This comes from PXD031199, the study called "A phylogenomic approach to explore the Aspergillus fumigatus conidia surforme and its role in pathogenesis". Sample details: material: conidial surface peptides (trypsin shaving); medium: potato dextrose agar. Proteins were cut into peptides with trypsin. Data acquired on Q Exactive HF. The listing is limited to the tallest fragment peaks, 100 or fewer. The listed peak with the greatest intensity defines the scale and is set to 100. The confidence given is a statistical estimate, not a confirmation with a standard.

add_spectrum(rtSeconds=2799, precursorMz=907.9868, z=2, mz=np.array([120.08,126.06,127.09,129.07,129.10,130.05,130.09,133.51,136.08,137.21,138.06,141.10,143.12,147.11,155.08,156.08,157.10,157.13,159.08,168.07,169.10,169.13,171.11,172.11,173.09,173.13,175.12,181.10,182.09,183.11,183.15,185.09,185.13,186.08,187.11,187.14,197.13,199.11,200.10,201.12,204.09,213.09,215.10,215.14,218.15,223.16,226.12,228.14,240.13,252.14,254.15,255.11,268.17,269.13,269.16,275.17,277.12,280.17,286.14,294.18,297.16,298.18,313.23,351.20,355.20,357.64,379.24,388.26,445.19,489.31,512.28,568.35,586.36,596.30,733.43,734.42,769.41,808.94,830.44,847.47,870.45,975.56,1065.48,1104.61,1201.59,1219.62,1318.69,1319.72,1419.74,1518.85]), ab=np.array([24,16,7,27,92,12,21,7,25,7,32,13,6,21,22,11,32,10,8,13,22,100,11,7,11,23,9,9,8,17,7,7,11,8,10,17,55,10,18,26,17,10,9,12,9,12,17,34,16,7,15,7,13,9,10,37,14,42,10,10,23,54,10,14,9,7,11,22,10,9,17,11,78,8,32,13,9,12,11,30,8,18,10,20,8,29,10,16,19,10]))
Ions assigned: 129.10 (y1-H2O), 586.36 (y6), 298.18 (internal-PVT), 280.17 (internal-PVT-H2O), 275.17 (y3), 733.43 (y7), 847.47 (y8), 1219.62 (y11), 129.07 (b2), 201.12 (y2-NH3), 120.08 (immonium F), 297.16 (b4), 388.26 (y4), 130.09 (y1-NH3), 147.11 (y1), 1104.61 (y10), 1419.74 (y13), 975.56 (y9), 200.10 (b3), 512.28 (internal-PVTVD), 240.13 (internal-AAP), 268.17 (internal-APV), 830.44 (y8-NH3), 568.35 (y6-H2O), 1318.69 (y12), 269.16 (a4), 445.19 (internal-TVDE), 489.31 (y5), 218.15 (y2), 182.09 (b3-H2O), 172.11 (a3)
Peptide call: GAAPVTVDEKNFPTLGAK, probability 99%
Mods: none
Molecular formula: C81H131N21O26
Bonds covered: 16 of 17
Precursor neutral mass: 1813.959 Da
Residues whose order the peaks leave open: G1-A2